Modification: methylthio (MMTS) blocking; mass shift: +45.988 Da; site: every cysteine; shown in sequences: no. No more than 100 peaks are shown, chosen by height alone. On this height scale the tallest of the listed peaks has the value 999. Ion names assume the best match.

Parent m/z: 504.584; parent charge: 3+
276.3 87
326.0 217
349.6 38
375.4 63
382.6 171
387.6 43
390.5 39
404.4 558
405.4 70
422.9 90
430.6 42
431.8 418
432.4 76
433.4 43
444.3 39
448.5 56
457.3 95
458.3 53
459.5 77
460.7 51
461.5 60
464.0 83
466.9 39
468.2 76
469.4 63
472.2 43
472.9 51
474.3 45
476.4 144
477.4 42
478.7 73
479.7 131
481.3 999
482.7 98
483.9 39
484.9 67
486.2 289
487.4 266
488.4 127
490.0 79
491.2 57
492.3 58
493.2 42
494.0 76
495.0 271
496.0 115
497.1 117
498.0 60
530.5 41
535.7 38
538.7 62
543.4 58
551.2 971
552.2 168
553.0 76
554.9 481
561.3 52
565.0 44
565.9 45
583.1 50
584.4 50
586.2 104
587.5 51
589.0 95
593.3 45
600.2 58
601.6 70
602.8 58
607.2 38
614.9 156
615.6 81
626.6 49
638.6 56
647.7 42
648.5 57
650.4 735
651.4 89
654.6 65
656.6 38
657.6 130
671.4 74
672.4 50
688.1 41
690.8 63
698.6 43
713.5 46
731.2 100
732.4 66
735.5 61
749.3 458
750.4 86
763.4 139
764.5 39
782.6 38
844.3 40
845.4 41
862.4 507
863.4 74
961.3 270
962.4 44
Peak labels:
551.2,y5
276.3,y5++
650.4,y6 +V
763.4,y7 +I
382.6,y7++
464.0,y8++ +Y
615.6,y11++ +SDT
586.2,b6
749.3,b7 +Y
862.4,b8 +I
431.8,b8++
961.3,b9 +V
481.3,b9++
554.9,b10++ +F
422.9,b8-H2O++
552.2,y5 13C
651.4,y6 13C
750.4,b7 13C
764.5,y7 13C
863.4,b8 13C
962.4,b9 13C
Possible identities:
  NPASDTYIVFGEAK | 99%
PTMs: none | Chemical formula: C68H102N16O23 | Monoisotopic mass: 1510.7304 Da | Backbone bonds with an ion: 6 of 13 | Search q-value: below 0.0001

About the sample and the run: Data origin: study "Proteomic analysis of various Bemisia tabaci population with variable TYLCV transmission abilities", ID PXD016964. The sample was prepared from Bemisia tabaci. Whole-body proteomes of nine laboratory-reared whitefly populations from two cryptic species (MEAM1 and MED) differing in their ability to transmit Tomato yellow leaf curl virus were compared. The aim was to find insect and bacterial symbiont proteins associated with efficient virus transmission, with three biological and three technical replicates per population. Recorded for this sample: material: whole adult insects; medium: cotton seedlings. Proteins were digested with trypsin. MS/MS acquired on LTQ Orbitrap Velos. Fragment tolerance: 0.5 m/z.